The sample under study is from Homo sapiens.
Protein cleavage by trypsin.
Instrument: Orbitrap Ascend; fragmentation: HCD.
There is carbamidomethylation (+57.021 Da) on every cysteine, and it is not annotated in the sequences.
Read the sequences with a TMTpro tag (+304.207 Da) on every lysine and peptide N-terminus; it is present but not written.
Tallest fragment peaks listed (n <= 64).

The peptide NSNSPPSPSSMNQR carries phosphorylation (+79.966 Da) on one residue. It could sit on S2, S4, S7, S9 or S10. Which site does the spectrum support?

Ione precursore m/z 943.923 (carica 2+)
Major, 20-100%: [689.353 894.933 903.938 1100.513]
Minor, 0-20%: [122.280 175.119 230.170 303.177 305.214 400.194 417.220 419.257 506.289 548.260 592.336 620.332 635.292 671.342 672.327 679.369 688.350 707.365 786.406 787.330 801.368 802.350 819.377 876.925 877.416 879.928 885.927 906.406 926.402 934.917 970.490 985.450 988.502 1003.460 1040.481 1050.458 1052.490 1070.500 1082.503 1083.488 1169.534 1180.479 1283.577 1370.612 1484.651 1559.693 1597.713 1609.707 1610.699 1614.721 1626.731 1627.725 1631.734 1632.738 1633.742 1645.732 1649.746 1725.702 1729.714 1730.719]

Putting the modification on S4 matches b2 at 506.289 and b3 at 620.332; putting it on S2 does not. A modification at S4 accounts for y8 at 906.406, y9 at 1003.460 and y10 at 1100.513, whereas one at S7 does not. With the modification on S4 there is a fit to y7 at 819.377, y9 at 1003.460 and y10 at 1100.513; with it on S9 there is not. The modification is assigned to S4: NSNS(ph)PPSPSSMNQR.

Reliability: secure
Interpreted peaks:
y1 175.12
y2 303.18
y3 417.22
y4 548.26
y5 635.29
y7 819.38
y8 906.41
y9 1003.46
y10 1100.51
b1 419.26
b2 506.29
b3 620.33
b4 787.33
y3-NH3 400.19
y7-H2O 801.37
y7-NH3 802.35
y9-H2O 985.45
y10-H2O 1082.50
y10-NH3 1083.49
y11-H3PO4 1169.53
y12-H3PO4 1283.58
y13-H3PO4 1370.61
b4-H3PO4 689.35
b5-H3PO4 786.41
b7-H3PO4 970.49
b7-H2O 1050.46
a3 592.34
precursor-H3PO4²⁺ 894.93
precursor-H2O²⁺ 934.92
tag ion 305.21